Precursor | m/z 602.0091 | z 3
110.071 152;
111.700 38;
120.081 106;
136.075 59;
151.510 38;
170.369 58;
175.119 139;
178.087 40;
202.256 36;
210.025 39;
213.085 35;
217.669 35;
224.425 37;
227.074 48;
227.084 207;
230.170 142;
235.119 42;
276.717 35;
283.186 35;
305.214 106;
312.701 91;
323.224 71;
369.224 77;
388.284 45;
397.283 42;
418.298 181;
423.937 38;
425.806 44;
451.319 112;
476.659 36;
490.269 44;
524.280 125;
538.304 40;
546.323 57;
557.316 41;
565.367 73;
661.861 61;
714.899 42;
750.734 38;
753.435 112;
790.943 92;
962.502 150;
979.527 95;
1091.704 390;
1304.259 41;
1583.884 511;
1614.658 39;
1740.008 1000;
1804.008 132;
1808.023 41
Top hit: (tmtpro)-LFM(ox)IPEEVRPPR
Confidence: 99%
Modified residues: a TMTpro tag on the N-terminus and oxidation on M3 | Monoisotopic mass: 1803.0038 Da | Bonds covered: 7 of 11 | Observed mass: 1803.005 Da | Residues the ladder does not order: M3-I4, P5-E6, V8-R9
Peak labels: 120.081 is imm. F, 175.119 is y1+, 305.214 is cleaved tag, 312.701 is y5++, 369.224 is y3+, 418.298 is b1+, 490.269 is y8++, 565.367 is b2+, 753.435 is y6+, 962.502 is y8-NH3+, 979.527 is y8+, 1804.008 is prec+

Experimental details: The sample was digested using trypsin. The measurements were made on Orbitrap Exploris 480. Where isotope peaks gave a fragment's charge, it was converted to its singly charged m/z.